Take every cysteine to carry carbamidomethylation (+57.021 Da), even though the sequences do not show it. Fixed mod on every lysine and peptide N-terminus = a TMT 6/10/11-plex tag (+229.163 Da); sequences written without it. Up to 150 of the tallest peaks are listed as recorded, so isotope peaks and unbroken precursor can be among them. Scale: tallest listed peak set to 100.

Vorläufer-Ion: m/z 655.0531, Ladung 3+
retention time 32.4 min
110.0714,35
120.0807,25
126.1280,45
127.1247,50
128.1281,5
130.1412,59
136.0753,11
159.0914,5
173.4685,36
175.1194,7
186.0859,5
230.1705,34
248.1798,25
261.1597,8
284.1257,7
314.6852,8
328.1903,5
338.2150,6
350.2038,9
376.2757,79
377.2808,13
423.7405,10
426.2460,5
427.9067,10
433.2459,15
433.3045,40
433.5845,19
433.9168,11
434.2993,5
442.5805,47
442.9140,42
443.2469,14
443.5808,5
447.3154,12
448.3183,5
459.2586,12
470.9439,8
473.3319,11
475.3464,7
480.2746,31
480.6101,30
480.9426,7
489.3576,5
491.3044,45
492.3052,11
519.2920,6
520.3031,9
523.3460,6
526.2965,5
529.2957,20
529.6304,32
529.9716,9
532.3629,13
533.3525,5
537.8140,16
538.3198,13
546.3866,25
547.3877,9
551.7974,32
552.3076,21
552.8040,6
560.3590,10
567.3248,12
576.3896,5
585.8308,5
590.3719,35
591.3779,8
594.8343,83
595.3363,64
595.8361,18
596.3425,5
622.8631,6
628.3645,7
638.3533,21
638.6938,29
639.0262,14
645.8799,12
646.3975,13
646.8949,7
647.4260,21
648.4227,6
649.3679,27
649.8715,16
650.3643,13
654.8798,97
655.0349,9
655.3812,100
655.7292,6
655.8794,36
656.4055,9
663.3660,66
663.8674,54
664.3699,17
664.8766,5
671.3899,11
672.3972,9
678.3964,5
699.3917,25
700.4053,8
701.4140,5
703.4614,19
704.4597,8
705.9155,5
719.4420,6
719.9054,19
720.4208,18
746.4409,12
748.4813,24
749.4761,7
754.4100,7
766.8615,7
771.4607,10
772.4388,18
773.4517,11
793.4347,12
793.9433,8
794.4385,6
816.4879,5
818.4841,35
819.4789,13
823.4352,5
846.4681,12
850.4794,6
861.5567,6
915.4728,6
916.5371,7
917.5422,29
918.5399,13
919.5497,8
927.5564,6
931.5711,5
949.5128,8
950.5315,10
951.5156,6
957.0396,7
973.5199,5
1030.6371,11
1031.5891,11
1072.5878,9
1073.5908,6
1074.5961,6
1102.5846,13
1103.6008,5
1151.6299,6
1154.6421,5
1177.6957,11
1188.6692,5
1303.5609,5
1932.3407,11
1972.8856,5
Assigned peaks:
F immonium	120.0807
tag reporter	126.1280
tag reporter	127.1247
tag reporter	128.1281
tag reporter	130.1412
intact tag	230.1705
y1	376.2757
y1 isotope	377.2808
y2	433.3045
y3	546.3866
y3 isotope	547.3877
b4	628.3645
y4	647.4260
precursor-NH3+++	649.3679
b5	699.3917
y5	748.4813
b6	846.4681
y6	861.5567
a9	1074.5961
b9	1102.5846
Top hit: AQAQAFANALTTIGK (prob. 99%)
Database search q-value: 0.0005
Organism: Chlamydomonas reinhardtii
Precursor neutral mass: 1962.137 Da
Order taken from the database: A1-Q4, A7-A9

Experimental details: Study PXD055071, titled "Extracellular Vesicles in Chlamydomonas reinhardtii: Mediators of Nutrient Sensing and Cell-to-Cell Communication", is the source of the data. The sample analysed here came from Chlamydomonas reinhardtii. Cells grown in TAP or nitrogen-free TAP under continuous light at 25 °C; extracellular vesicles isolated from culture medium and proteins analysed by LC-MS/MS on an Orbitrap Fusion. Sample conditions: material: extracellular vesicles from culture medium. The proteins underwent trypsin digestion. Acquisition details: instrument Orbitrap Fusion, fragmentation HCD.